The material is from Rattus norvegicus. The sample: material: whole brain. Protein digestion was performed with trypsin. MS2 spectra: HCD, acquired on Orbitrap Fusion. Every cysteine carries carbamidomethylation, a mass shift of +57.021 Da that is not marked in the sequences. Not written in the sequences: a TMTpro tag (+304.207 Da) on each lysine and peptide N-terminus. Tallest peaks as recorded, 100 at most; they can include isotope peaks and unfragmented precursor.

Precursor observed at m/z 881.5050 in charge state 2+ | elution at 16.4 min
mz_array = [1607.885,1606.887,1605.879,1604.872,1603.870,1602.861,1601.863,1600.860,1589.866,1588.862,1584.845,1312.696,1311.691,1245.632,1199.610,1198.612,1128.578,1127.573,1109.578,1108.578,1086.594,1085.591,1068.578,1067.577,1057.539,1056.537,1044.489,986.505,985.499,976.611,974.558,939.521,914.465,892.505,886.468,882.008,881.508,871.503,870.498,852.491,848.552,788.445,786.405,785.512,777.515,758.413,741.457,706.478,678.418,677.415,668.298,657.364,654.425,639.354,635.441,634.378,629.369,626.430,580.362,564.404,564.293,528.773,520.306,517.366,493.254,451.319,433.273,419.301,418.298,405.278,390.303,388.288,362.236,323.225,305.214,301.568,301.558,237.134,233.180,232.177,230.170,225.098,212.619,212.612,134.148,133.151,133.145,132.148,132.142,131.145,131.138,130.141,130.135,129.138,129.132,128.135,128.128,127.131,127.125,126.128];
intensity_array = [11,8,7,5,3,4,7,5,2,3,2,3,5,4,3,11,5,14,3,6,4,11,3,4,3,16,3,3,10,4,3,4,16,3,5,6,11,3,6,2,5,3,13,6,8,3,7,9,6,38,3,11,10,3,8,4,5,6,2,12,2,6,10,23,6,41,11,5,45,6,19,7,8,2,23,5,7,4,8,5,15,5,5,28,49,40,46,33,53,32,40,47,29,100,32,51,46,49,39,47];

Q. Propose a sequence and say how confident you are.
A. GASHEQAAAALK, probability 99%

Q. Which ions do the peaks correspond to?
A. tag reporter at 126.128, tag reporter at 127.125, tag reporter at 127.131, tag reporter at 128.128, tag reporter at 128.135, tag reporter at 129.132, tag reporter at 129.138, tag reporter at 130.135, tag reporter at 130.141, tag reporter at 131.138, tag reporter at 131.145, tag reporter at 132.142, tag reporter at 132.148, tag reporter at 133.145, tag reporter at 133.151, tag reporter at 134.148, cleaved tag at 305.214, b(1) at 362.236, a(2) at 405.278, b(2) at 433.273, y(1) at 451.319, b(7)++ at 493.254, b(3) at 520.306, b(8)++ at 528.773, b(9)++ at 564.293, y(2) at 564.404, a(4) at 629.369, y(3) at 635.441, b(4)-H2O at 639.354, b(4) at 657.364, y(4) at 706.478, a(5) at 758.413, y(5) at 777.515, b(5) at 786.405, y(6) at 848.552, p++ at 881.508, p++ iso1 at 882.008, a(6) at 886.468, b(6) at 914.465, y(7) at 976.611, b(7) at 985.499, b(7) iso1 at 986.505, b(8) at 1056.537, b(8) iso1 at 1057.539, b(9) at 1127.573, b(9) iso1 at 1128.578, b(10) at 1198.612, b(10) iso1 at 1199.610, b(11) at 1311.691, b(11) iso1 at 1312.696

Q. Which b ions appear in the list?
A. b1, b2, b3, b4, b5, b6, b7, b8, b9, b10 and b11.